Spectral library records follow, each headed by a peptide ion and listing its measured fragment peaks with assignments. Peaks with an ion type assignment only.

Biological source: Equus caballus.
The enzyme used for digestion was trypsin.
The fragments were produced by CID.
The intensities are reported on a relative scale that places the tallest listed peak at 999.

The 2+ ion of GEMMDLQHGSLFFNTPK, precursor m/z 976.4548
147.112 101 <y1>
244.165 999 <y2>
318.111 123 <b3>
345.209 160 <y3>
546.165 205 <b5-H2O>
564.187 153 <b5>
673.794 157 <b12++>
805.321 303 <b7>
967.946 421 <precursor-NH3++>
1010.531 421 <y9>
1147.585 144 <y10>
1275.644 141 <y11>
1276.655 181 <y11 isotope>
1503.766 104 <y13>
Posterior probability: 99%